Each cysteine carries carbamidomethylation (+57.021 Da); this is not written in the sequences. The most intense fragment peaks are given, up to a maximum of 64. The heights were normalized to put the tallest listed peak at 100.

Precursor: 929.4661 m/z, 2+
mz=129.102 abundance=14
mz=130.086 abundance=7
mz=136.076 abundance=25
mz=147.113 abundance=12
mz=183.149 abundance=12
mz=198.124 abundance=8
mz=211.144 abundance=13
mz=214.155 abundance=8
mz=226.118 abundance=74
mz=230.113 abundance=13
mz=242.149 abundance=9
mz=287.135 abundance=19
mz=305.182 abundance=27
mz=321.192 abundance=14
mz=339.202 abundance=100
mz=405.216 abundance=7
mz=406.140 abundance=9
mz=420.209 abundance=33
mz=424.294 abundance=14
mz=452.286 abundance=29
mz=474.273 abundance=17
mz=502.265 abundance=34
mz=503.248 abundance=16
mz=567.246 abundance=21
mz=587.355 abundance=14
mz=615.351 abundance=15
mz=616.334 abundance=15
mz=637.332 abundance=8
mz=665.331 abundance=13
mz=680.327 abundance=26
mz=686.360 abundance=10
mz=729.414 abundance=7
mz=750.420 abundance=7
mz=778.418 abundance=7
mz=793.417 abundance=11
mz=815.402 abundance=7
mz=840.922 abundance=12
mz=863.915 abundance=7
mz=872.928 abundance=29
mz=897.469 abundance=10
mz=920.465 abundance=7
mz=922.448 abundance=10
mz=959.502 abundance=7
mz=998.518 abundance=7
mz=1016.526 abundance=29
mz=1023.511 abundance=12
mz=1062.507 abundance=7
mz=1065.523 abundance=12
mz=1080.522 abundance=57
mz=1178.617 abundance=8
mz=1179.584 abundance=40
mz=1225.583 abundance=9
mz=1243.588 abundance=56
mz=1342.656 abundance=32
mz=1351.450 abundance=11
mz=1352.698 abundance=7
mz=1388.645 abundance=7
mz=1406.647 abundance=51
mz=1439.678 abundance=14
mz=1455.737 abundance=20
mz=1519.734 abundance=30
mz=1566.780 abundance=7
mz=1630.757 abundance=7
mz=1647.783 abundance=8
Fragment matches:
- y1 +K, 147.113
- y3 +GT, 305.182
- y4 +N(deam), 420.209
- y5 +M(ox), 567.246
- y6 +L, 680.327
- y7 +I, 793.417
- y8 +E, 922.448
- y9 +T, 1023.511
- y10 +G, 1080.522
- y11 +Y, 1243.588
- y12 +Y, 1406.647
- y13 +L, 1519.734
- y14 +Q, 1647.783
- y15++ +P, 872.928
- b2 +IP, 211.144
- b3 +Q, 339.202
- b4 +L, 452.286
- b5 +Y, 615.351
- b6 +Y, 778.418
- b9 +GTE, 1065.523
- b10 +I, 1178.617
- y1-H2O, 129.102
- y1-NH3, 130.086
- y6-CH4SO, 616.334
- y7-CH4SO, 729.414
- y9-CH4SO, 959.502
- y9-H2O++, 503.248
- y10-CH4SO, 1016.526
- y10-H2O, 1062.507
- y11-CH4SO, 1179.584
- y11-H2O, 1225.583
- y12-CH4SO, 1342.656
- y12-H2O, 1388.645
- y13-CH4SO, 1455.737
- y14-NH3, 1630.757
- y14-H2O++, 815.402
- y15-CH4SO++, 840.922
- y15-H2O++, 863.915
- b3-H2O, 321.192
- a2, 183.149
- a4, 424.294
- a5, 587.355
- a6, 750.420
- precursor-CH4SO++, 897.469
- precursor-H2O++, 920.465
- int(PQ-CO), 198.124
- int(QL-CO), 214.155
- int(PQ), 226.118
- int(QL), 242.149
- int(QLY), 405.216
- int(PQLY), 502.265
- int(PQLYY), 665.331
- Imm-Y, 136.076
Peptide candidates: {"IPQLYYGTEILM(ox)N(deam)GTK": "99%"}
Modified residues: oxidation on M12 and deamidation on N13
Formula: C84H132N18O27S
Theoretical neutral mass: 1856.9230 Da
Precursor mass error: -2.9 ppm
Explained intensity: 90%
Bond coverage: 14 of 15
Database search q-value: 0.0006
Protein's organism: Segatella baroniae
Precursor neutral mass: 1856.918 Da
Residues the ladder does not order: G14-T15

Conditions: The sample is from Segatella baroniae B14. The sample: strain: B14; material: cells; medium: M2-B. Protease: trypsin. Instrument used: Q Exactive HF. Fragmentation used: HCD.